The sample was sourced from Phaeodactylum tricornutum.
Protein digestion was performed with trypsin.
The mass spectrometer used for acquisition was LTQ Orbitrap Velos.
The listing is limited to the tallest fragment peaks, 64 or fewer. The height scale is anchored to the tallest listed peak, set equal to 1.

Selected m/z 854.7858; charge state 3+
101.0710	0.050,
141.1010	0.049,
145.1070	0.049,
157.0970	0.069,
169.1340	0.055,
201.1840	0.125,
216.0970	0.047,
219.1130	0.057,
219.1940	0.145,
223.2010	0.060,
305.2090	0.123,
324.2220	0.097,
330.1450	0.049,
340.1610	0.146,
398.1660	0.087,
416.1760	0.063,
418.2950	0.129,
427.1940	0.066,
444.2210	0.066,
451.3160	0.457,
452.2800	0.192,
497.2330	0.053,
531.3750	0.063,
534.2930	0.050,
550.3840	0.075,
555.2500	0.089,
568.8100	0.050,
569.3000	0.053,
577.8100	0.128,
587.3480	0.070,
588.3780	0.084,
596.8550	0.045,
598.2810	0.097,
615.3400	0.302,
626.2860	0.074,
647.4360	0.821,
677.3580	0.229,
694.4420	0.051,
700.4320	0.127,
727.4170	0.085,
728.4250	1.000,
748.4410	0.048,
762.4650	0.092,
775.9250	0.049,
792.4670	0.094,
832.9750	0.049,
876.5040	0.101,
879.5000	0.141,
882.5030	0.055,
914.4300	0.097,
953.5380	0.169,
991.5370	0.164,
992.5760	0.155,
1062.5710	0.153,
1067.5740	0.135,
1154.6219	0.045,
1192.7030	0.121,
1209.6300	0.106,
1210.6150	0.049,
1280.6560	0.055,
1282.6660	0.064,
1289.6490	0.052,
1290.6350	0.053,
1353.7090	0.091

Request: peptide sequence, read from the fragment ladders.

A neutral mass of 2561.336 Da follows from the precursor at m/z 854.7858 with charge 3+.

For the y series, read from the C-terminus and start from water plus a proton (19.018):
y1 451.3160: +432.2982 = K(+304.21)
y2 550.3840: +99.0680 = V
y3 647.4360: +97.0520 = P
y4 762.4650: +115.0290 = D
y5 876.5040: +114.0390 = N
y6 991.5370: +115.0330 = D
y7 1062.5710: +71.0340 = A
y8 1209.6300: +147.0590 = F
y9 1280.6560: +71.0260 = A
Difference between MH+ and the last y ion: 1281.69 = an unassigned stretch

Reading the b ions from the N-terminus, with a proton (1.007) as the start:
b1 452.2800: +451.2727 = F with the terminal +304.21
b2 615.3400: +163.0600 = Y
b3 728.4250: +113.0850 = L/I
b5 882.5030: +154.0780 = tentatively G + P, order unknown
b6 953.5380: +71.0350 = A
b7 1067.5740: +114.0360 = N
b8 1154.6219: +87.0479 = S
b9 1282.6660: +128.0441 = Q
b10 1353.7090: +71.0430 = A

Together the steps give (itraq8)-FYL{154.0780}ANSQAFADNDPVK(itraq8), with each open stretch written as its mass. Read L as L or I.

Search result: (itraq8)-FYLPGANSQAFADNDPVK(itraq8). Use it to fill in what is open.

154.0780: PG, 154.074 by calculation
Peptide mass: 2561.338 Da (calculated).

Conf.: 99%
Ion assignments: imm Q (101.0710) | SQ internal (216.0970) | AF internal (219.1130) | whole tag (305.2090) | y3++ (324.2220) | PGAN internal (340.1610) | PGANS internal (427.1940) | y1 (451.3160) | b1 (452.2800) | y2 (550.3840) | PGANSQ internal (555.2500) | a2 (587.3480) | b2 (615.3400) | y3 (647.4360) | a3 (700.4320) | b3 (728.4250) | y4 (762.4650) | y5 (876.5040) | b5 (882.5030) | b6 (953.5380) | y6 (991.5370) | y7 (1062.5710) | b7 (1067.5740) | b8 (1154.6219) | y8 (1209.6300) | y9 (1280.6560) | b9 (1282.6660) | b10 (1353.7090)